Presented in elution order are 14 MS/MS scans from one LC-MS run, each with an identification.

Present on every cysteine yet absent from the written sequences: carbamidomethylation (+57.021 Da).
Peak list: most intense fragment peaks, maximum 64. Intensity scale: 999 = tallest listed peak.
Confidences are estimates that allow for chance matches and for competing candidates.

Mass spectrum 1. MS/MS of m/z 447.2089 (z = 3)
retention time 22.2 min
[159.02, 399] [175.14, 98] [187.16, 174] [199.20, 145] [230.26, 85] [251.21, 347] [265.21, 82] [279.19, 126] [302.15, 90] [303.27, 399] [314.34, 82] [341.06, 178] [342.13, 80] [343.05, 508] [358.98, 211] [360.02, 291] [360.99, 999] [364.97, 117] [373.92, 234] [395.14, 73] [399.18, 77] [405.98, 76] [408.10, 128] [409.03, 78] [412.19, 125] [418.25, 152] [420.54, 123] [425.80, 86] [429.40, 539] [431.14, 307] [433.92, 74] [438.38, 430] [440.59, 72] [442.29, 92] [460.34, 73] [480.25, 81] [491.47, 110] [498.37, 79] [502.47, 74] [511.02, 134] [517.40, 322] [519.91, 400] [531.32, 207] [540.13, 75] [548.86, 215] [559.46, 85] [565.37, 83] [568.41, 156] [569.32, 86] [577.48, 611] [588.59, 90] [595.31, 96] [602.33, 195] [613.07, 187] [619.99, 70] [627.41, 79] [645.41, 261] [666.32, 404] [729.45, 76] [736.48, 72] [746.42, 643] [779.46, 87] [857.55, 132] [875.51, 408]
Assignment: DADYETQVDKR
Confidence: 99%
Modified residues: none
Stretches of unproven order: none
Fragment matches: y(1) = 175.14 | y(2) = 303.27 | y(3) = 418.25 | y(4) = 517.40 | y(5) = 645.41 | y(6) = 746.42 | y(6)^2 = 373.92 | y(7) = 875.51 | y(7)^2 = 438.38 | y(8)^2 = 519.91 | y(9)^2 = 577.48 | y(10)^2 = 613.07 | b(2) = 187.16 | b(3) = 302.15 | b(7)^2 = 412.19 | y(5)-H2O = 627.41 | y(5)-H2O^2 = 314.34 | y(6)-NH3 = 729.45 | a(2) = 159.02

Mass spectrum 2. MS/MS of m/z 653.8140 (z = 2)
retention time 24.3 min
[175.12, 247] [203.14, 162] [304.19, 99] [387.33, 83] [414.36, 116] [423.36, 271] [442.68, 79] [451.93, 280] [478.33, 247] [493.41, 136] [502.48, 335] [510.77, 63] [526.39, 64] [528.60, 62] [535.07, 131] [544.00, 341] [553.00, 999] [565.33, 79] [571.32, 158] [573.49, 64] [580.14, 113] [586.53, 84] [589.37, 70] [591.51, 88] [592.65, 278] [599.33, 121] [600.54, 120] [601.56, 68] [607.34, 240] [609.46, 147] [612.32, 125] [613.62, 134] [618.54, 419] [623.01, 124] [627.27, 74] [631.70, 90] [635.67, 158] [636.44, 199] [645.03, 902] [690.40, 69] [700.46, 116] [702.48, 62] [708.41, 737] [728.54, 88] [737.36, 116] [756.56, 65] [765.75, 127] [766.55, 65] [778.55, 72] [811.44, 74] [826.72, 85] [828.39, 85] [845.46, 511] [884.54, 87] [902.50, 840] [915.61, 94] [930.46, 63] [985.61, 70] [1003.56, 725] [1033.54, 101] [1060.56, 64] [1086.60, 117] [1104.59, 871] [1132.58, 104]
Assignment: AMTTGHTEGFVR
Confidence: 99%
Modified residues: none
Stretches of unproven order: G9-F10
Fragment matches: y(4) = 478.33 | y(5) = 607.34 | y(6) = 708.41 | y(7) = 845.46 | y(7)^2 = 423.36 | y(8) = 902.50 | y(8)^2 = 451.93 | y(9) = 1003.56 | y(9)^2 = 502.48 | y(10) = 1104.59 | y(10)^2 = 553.00 | y(11)^2 = 618.54 | b(2) = 203.14 | b(3) = 304.19 | b(6) = 599.33 | b(7) = 700.46 | b(10) = 1033.54 | b(11) = 1132.58 | y(5)-H2O = 589.37 | y(6)-H2O = 690.40 | y(7)-H2O^2 = 414.36 | y(9)-H2O = 985.61 | y(9)-H2O^2 = 493.41 | y(10)-H2O = 1086.60 | y(10)-H2O^2 = 544.00 | y(11)-H2O^2 = 609.46 | b(4)-H2O = 387.33 | b(8)-H2O = 811.44 | a(6) = 571.32 | y(1) or a(2) = 175.12 | p-H2O^2 = 645.03

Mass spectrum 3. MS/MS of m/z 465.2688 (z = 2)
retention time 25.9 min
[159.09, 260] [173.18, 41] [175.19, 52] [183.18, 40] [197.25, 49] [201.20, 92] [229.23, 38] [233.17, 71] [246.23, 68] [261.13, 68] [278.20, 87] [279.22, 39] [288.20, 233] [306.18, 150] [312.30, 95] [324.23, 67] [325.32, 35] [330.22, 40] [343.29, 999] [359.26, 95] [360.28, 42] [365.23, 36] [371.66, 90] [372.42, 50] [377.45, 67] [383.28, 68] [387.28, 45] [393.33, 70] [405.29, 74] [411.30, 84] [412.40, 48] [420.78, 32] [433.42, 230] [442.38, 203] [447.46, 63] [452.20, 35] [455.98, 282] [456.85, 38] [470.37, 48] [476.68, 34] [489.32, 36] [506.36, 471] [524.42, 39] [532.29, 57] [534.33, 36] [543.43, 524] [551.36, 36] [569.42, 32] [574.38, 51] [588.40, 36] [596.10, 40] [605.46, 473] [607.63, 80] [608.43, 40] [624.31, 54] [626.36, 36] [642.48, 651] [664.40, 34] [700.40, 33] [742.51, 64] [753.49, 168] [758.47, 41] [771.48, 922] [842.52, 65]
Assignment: SAEVTVPVK
Confidence: 99%
Modified residues: none
Stretches of unproven order: V8-K9
Fragment matches: y(2) = 246.23 | y(3) = 343.29 | y(4) = 442.38 | y(5) = 543.43 | y(6) = 642.48 | y(7) = 771.48 | y(8) = 842.52 | b(2) = 159.09 | b(3) = 288.20 | b(4) = 387.28 | y(2)-NH3 = 229.23 | y(7)-H2O = 753.49 | b(5)-H2O = 470.37 | b(6)-H2O = 569.42 | a(4) = 359.26

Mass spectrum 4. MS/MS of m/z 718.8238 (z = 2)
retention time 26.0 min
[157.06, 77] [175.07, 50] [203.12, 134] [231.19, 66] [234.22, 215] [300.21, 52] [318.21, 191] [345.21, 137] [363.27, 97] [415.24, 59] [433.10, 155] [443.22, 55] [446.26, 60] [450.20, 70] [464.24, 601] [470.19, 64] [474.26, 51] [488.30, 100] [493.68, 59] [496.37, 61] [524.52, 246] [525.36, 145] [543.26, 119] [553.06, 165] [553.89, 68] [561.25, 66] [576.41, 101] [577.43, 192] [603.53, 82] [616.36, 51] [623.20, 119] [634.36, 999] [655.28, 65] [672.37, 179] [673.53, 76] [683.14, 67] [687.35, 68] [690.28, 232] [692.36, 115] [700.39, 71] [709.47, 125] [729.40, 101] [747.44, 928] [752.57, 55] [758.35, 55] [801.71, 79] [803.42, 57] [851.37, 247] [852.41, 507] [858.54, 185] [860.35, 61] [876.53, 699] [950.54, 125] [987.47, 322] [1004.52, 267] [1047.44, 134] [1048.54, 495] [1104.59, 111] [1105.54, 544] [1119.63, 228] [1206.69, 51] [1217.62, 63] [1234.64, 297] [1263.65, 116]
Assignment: SDDDQELGITESK
Confidence: 99%
Modified residues: none
Stretches of unproven order: S1-D2, S12-K13
Fragment matches: y(2) = 234.22 | y(3) = 363.27 | y(4) = 464.24 | y(5) = 577.43 | y(6) = 634.36 | y(7) = 747.44 | y(8) = 876.53 | y(9) = 1004.52 | y(10) = 1119.63 | y(11) = 1234.64 | b(2) = 203.12 | b(3) = 318.21 | b(4) = 433.10 | b(5) = 561.25 | b(6) = 690.28 | b(7) = 803.42 | b(8) = 860.35 | y(3)-H2O = 345.21 | y(4)-H2O = 446.26 | y(6)-H2O = 616.36 | y(7)-H2O = 729.40 | y(8)-H2O = 858.54 | y(11)-NH3 = 1217.62 | b(3)-H2O = 300.21 | b(4)-H2O = 415.24 | b(5)-H2O = 543.26 | a(2) = 175.07

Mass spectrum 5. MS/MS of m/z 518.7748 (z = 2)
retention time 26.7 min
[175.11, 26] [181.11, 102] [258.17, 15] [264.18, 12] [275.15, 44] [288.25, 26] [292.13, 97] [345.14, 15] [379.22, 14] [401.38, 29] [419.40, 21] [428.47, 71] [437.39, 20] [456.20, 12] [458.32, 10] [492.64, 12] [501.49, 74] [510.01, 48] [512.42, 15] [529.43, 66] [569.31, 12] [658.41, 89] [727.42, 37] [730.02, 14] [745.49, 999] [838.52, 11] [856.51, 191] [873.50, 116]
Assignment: YQSEQLLR
Confidence: 99%
Modified residues: none
Stretches of unproven order: none
Fragment matches: y(1) = 175.11 | y(2) = 288.25 | y(3) = 401.38 | y(4) = 529.43 | y(5) = 658.41 | y(6) = 745.49 | y(7) = 873.50 | b(2) = 292.13 | b(3) = 379.22 | y(6)-H2O = 727.42 | y(7)-NH3 = 856.51 | y(7)-H2O^2 = 428.47 | b(2)-NH3 = 275.15 | a(2) = 264.18 | p-H2O^2 = 510.01

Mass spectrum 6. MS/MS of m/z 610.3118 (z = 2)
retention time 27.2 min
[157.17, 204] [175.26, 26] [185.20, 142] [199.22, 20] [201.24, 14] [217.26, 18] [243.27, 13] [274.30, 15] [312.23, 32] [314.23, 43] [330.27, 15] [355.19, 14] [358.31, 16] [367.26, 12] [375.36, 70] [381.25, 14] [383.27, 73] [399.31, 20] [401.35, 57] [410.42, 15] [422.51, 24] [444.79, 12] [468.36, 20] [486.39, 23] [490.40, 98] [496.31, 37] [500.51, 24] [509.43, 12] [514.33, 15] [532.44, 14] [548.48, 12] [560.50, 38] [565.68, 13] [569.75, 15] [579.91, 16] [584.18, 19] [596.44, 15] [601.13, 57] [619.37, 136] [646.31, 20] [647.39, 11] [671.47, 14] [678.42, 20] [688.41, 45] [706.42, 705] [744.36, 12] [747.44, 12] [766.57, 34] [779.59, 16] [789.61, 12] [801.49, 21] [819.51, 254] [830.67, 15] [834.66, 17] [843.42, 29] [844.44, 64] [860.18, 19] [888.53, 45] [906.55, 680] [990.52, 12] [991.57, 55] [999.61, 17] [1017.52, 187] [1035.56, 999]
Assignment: AIESLSEDTVR
Confidence: 99%
Modified residues: none
Stretches of unproven order: A1-I2, T9-V10
Fragment matches: y(1) = 175.26 | y(3) = 375.36 | y(4) = 490.40 | y(5) = 619.37 | y(6) = 706.42 | y(7) = 819.51 | y(8) = 906.55 | y(9) = 1035.56 | b(2) = 185.20 | b(3) = 314.23 | b(4) = 401.35 | y(6)-H2O = 688.41 | y(7)-H2O = 801.49 | y(8)-H2O = 888.53 | y(9)-H2O = 1017.52 | b(4)-H2O = 383.27 | b(5)-H2O = 496.31 | a(5) = 486.39 | a(2) or y(1)-H2O = 157.17

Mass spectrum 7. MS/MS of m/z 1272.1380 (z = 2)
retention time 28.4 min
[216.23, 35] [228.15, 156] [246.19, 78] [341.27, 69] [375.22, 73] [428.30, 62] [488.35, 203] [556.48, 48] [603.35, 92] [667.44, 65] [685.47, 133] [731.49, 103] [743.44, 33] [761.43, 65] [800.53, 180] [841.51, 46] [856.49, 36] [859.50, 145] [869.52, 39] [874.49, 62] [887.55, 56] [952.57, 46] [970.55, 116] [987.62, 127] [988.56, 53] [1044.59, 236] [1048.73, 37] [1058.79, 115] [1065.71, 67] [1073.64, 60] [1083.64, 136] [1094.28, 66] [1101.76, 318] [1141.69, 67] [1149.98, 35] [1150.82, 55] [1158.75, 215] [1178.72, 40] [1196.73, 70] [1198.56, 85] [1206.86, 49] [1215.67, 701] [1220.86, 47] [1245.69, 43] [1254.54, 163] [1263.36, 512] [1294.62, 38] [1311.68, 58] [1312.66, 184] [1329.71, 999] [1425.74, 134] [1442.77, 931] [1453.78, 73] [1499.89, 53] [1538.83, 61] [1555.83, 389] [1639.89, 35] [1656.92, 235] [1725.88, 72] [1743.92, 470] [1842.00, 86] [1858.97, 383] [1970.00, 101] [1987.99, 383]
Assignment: VNITKEDSTIINGNGQQQDIEAR
Confidence: 99%
Modified residues: none
Stretches of unproven order: V1-T4, A22-R23
Fragment matches: y(2) = 246.19 | y(3) = 375.22 | y(4) = 488.35 | y(5) = 603.35 | y(6) = 731.49 | y(7) = 859.50 | y(8) = 987.62 | y(9) = 1044.59 | y(10) = 1158.75 | y(11) = 1215.67 | y(12) = 1329.71 | y(13) = 1442.77 | y(14) = 1555.83 | y(15) = 1656.92 | y(16) = 1743.92 | y(17) = 1858.97 | y(18) = 1987.99 | y(19)^2 = 1058.79 | b(4) = 428.30 | b(5) = 556.48 | b(6) = 685.47 | b(7) = 800.53 | b(8) = 887.55 | b(9) = 988.56 | b(10) = 1101.76 | b(14) = 1499.89 | y(2)-H2O = 228.15 | y(7)-H2O = 841.51 | y(10)-NH3 = 1141.69 | y(11)-NH3 = 1198.56 | y(12)-NH3 = 1312.66 | y(13)-NH3 = 1425.74 | y(15)-NH3 = 1639.89 | y(16)-H2O = 1725.88 | y(17)-NH3 = 1842.00 | y(18)-H2O = 1970.00 | b(6)-H2O = 667.44 | b(8)-H2O = 869.52 | b(10)-H2O = 1083.64 | b(11)-H2O = 1196.73 | a(10) = 1073.64 | b(9)-H2O or y(8)-NH3 = 970.55 | p-H2O^2 = 1263.36

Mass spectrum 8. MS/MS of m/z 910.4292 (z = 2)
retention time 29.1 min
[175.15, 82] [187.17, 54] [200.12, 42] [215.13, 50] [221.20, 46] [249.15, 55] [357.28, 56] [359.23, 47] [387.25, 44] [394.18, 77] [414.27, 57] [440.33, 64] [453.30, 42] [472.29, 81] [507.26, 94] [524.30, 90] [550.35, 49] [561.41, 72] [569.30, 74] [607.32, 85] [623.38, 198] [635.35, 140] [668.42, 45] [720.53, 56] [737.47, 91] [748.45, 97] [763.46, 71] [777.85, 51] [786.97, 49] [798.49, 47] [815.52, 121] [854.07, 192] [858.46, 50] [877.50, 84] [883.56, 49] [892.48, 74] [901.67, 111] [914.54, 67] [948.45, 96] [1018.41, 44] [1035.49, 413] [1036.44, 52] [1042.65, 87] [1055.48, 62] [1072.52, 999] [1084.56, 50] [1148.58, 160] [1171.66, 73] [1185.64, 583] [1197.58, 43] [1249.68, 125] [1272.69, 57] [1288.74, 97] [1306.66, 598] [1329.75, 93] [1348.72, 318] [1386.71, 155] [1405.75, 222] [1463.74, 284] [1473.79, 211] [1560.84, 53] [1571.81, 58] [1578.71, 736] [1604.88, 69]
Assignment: LKDDYLYGNDVAYDR
Confidence: 99%
Modified residues: none
Stretches of unproven order: Y7-D10, Y13-D14
Fragment matches: y(1) = 175.15 | y(3) = 453.30 | y(4) = 524.30 | y(5) = 623.38 | y(9) = 1072.52 | y(10) = 1185.64 | y(11) = 1348.72 | y(12) = 1463.74 | y(13) = 1578.71 | y(14)^2 = 854.07 | b(3) = 357.28 | b(4) = 472.29 | b(5) = 635.35 | b(6) = 748.45 | b(10) = 1197.58 | y(4)-NH3 = 507.26 | y(8)-NH3 = 892.48 | y(9)-NH3 = 1055.48 | y(13)-H2O = 1560.84 | a(5) = 607.32 | a(7) = 883.56 | p-H2O^2 = 901.67

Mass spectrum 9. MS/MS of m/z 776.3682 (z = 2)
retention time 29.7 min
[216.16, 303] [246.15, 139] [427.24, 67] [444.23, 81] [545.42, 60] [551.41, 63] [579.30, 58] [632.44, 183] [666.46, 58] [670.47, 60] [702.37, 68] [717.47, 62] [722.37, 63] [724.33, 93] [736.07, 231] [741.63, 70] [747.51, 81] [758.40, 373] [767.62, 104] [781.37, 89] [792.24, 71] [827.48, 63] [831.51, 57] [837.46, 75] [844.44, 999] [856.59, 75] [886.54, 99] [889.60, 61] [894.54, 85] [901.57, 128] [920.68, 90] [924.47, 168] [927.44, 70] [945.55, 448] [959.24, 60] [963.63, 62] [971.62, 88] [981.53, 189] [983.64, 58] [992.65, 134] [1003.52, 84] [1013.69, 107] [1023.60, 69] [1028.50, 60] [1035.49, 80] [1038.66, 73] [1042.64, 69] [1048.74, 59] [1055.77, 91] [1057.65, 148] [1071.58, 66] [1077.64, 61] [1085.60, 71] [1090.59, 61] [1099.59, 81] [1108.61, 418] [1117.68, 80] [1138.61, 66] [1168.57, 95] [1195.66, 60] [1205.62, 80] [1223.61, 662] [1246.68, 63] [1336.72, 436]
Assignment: SQIDYTPDSLADAR
Confidence: 99%
Modified residues: none
Stretches of unproven order: S1-Q2, L10-D12, A13-R14
Fragment matches: y(2) = 246.15 | y(5) = 545.42 | y(6) = 632.44 | y(7) = 747.51 | y(8) = 844.44 | y(9) = 945.55 | y(10) = 1108.61 | y(11) = 1223.61 | y(12) = 1336.72 | b(2) = 216.16 | b(4) = 444.23 | y(8)-NH3 = 827.48 | y(9)-H2O = 927.44 | y(10)-H2O = 1090.59 | y(11)-H2O = 1205.62 | b(4)-NH3 = 427.24 | a(5) = 579.30 | p-H2O^2 = 767.62

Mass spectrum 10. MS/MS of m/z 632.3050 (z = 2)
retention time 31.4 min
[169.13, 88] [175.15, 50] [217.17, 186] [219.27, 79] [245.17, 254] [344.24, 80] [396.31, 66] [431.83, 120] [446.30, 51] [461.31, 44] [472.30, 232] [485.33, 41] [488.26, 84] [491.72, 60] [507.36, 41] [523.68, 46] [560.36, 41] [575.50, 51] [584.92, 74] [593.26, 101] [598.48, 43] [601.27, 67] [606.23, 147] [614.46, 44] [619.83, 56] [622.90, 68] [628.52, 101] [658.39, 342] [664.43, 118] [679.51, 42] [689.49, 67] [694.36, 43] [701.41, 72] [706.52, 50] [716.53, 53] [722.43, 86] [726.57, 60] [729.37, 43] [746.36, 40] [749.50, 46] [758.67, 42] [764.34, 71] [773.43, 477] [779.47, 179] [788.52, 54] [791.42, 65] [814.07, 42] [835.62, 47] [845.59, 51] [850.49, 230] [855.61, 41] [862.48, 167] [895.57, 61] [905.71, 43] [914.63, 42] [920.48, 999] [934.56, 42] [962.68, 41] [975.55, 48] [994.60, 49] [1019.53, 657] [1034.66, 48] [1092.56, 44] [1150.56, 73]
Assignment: LMVFDGEPAER
Confidence: 99%
Modified residues: none
Stretches of unproven order: P8-E10
Fragment matches: y(1) = 175.15 | y(4) = 472.30 | y(5) = 601.27 | y(6) = 658.39 | y(7) = 773.43 | y(8) = 920.48 | y(9) = 1019.53 | y(10) = 1150.56 | b(2) = 245.17 | b(3) = 344.24 | b(5) = 606.23 | a(2) = 217.17

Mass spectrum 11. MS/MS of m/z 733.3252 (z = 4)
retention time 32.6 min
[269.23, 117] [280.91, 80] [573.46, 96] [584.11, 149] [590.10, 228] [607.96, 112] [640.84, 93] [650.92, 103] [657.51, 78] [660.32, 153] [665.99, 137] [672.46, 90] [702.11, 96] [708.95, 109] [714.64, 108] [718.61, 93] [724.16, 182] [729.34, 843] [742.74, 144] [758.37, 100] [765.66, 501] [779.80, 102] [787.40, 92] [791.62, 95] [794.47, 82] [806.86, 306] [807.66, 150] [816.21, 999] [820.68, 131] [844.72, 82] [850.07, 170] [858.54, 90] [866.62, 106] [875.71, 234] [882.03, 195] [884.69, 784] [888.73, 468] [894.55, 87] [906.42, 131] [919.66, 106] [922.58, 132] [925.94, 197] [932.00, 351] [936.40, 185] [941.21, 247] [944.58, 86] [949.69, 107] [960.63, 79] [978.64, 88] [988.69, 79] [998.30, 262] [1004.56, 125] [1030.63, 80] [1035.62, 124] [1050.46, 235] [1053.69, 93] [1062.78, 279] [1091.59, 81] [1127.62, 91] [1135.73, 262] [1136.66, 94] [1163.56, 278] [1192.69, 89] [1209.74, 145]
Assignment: HMDEFFENLHTGEEATYGFDQTRR
Confidence: 99%
Modified residues: none
Stretches of unproven order: H1-M2, D3-E4, G12-E13, T16-D20, Q21-R24
Fragment matches: y(4)^2 = 280.91 | y(10)^2 = 607.96 | y(11)^2 = 672.46 | y(13)^2 = 765.66 | y(14)^2 = 816.21 | y(15)^2 = 884.69 | y(16)^2 = 941.21 | y(17)^2 = 998.30 | y(18)^2 = 1062.78 | y(20)^2 = 1209.74 | y(20)^3 = 806.86 | b(2) = 269.23 | b(5) = 660.32 | b(7) = 936.40 | b(8) = 1050.46 | b(9) = 1163.56 | b(10)^2 = 650.92 | b(13)^2 = 794.47 | b(15)^2 = 894.55 | y(5)-H2O = 657.51 | b(14)-H2O^2 or y(21)^3 = 850.07 | y(23)^3 or y(16)-H2O^2 = 932.00

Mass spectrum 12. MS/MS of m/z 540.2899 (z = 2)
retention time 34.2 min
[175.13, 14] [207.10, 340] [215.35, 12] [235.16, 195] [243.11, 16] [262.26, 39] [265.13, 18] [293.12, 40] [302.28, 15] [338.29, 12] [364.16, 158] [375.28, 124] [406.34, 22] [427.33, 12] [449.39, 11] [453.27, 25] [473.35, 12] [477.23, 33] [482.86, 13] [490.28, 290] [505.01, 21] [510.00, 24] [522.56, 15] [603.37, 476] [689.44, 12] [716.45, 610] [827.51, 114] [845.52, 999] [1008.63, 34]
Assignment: AYELLDLSR
Confidence: 99%
Modified residues: none
Stretches of unproven order: none
Fragment matches: y(1) = 175.13 | y(2) = 262.26 | y(3) = 375.28 | y(4) = 490.28 | y(5) = 603.37 | y(6) = 716.45 | y(7) = 845.52 | y(8) = 1008.63 | y(8)^2 = 505.01 | b(2) = 235.16 | b(3) = 364.16 | b(4) = 477.23 | y(5)-H2O^2 = 293.12 | y(7)-H2O = 827.51 | a(2) = 207.10

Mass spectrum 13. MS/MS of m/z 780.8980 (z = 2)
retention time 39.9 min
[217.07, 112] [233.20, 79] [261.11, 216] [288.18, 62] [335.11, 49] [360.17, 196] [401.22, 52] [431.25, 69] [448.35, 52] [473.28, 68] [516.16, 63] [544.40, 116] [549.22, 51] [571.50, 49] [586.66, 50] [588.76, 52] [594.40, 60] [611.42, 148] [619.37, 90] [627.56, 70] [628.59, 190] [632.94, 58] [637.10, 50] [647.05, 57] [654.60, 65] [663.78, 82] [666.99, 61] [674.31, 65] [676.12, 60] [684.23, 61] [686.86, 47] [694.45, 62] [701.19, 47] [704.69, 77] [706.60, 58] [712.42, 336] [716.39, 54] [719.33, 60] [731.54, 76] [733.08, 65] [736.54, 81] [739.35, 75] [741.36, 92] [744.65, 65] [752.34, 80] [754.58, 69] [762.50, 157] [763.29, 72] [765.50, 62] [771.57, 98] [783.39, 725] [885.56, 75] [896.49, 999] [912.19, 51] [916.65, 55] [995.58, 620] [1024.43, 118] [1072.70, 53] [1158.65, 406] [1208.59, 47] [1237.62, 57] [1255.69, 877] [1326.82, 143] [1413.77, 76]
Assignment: FSAPYVLATYLCR
Confidence: 99%
Modified residues: only the fixed ones
Stretches of unproven order: C12-R13
Fragment matches: y(2) = 335.11 | y(3) = 448.35 | y(4) = 611.42 | y(5) = 712.42 | y(6) = 783.39 | y(7) = 896.49 | y(8) = 995.58 | y(9) = 1158.65 | y(10) = 1255.69 | y(10)^2 = 628.59 | y(11) = 1326.82 | y(11)^2 = 663.78 | y(12) = 1413.77 | y(3)-NH3 = 431.25 | y(4)-NH3 = 594.40 | y(5)-H2O = 694.45 | y(6)-H2O = 765.50 | y(10)-H2O = 1237.62 | y(10)-H2O^2 = 619.37 | b(2)-H2O = 217.07 | b(3)-H2O = 288.18 | b(11)-H2O = 1208.59

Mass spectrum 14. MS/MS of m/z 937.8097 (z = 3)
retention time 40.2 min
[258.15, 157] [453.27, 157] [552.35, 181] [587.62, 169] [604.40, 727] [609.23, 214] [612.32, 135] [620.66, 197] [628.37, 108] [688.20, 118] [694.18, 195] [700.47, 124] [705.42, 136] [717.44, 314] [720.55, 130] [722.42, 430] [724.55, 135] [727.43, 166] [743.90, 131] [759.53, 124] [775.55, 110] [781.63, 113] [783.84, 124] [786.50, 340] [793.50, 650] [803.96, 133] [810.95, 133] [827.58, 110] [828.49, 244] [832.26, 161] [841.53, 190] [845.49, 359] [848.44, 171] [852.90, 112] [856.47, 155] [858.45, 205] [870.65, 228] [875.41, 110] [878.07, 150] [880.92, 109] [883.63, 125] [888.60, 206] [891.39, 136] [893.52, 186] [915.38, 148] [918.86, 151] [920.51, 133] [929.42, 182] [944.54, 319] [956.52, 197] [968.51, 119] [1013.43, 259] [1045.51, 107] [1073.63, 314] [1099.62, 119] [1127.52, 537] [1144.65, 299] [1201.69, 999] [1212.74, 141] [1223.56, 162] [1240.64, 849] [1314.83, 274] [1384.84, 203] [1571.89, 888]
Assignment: DHAEVGLAYGNLPCIGAEVQLPFGGVK
Confidence: 99%
Modified residues: only the fixed ones
Stretches of unproven order: D1-E4, P13-C14, P22-K27
Fragment matches: y(6) = 604.40 | y(7) = 717.44 | y(8) = 845.49 | y(9) = 944.54 | y(10) = 1073.63 | y(11) = 1144.65 | y(12) = 1201.69 | y(13) = 1314.83 | y(15) = 1571.89 | y(15)^2 = 786.50 | y(20)^2 = 1045.51 | b(4) = 453.27 | b(5) = 552.35 | b(6) = 609.23 | b(7) = 722.42 | b(8) = 793.50 | b(9) = 956.52 | b(10) = 1013.43 | b(11) = 1127.52 | b(12) = 1240.64 | y(7)-NH3 = 700.47 | y(8)-H2O = 827.58 | y(8)-NH3 = 828.49 | b(12)-NH3 = 1223.56

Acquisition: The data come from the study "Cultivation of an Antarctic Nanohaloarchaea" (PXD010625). The study cultivates the Antarctic nanohaloarchaeon Candidatus Nanohaloarchaeum antarcticus and shows it depends on the haloarchaeal host Halorubrum lacusprofundi. Proteomics of an enrichment co-culture rich in the nanohaloarchaeon assessed its metabolic pathways and the very large SPEARE protein. Protein from one culture was separated by gel electrophoresis into molecular-weight slices, and each slice was analysed. The sample: run type: fraction series; organism: Candidatus Nanohaloarchaeum antarcticus with Halorubrum lacusprofundi (enrichment co-culture); material: cells (whole cell protein extract); extract: SDS-PAGE gel slice, in-gel trypsin digest; fraction: gel slice 52-95 kDa. The proteins had been digested by trypsin. Tandem mass spectra were obtained on Orbitrap Fusion Lumos. The fragment scans are low resolution (about ±0.5 m/z).